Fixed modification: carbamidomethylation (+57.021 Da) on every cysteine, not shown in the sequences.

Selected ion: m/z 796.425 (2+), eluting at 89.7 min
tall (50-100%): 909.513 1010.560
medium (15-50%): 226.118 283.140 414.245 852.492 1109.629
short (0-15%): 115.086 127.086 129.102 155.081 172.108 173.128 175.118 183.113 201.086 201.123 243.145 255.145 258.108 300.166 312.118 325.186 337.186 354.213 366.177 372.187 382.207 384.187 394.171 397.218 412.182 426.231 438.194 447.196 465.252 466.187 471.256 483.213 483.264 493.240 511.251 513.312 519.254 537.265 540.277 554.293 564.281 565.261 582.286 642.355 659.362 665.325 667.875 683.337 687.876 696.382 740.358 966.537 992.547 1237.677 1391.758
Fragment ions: y10 1010.560, y9 909.513, y8 852.492, y4 414.245, y11 1109.629, internal-PQ 226.118, internal-GPQ 283.140, y5 513.312, y6 642.355, b6 582.286, y13 2+ 667.875, y1 175.118, internal-PQV 325.186, internal-GPQV 382.207, a6 554.293, y12 1237.677, y4-NH3 397.218, internal-GP 155.081, b3 258.108, y3-NH3 300.166, b6-NH3 565.261, b5 483.213, internal-GP-CO 127.086, b7 683.337, b7-H2O 665.325, y13-NH3 2+ 659.362, b8 740.358, b6-H2O 564.281, y14-NH3 2+ 687.876, internal-EGPQ 412.182, y10-H2O 992.547, y14 2+ 696.382, internal-PQVT 426.231, internal-VT-CO 173.128, internal-VT 201.123, b2 201.086, internal-VT-H2O 183.113, y14 1391.758, b5-NH3 466.187
Rank 1: AEGPQVTGPIEVPAAR - confident
Elemental formula: C69H114N20O23 | Source protein: Cysteine-rich protein 2 (CRIP2, P52943) | Protein's organism: Homo sapiens | Precursor neutral mass: 1590.835 Da

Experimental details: The analysed material came from Homo sapiens. Experimental condition: material: saphenous vein tissue; clinical group: varicose vein; extract: 0.5 M NaCl extract. MS2 fragmentation method: HCD.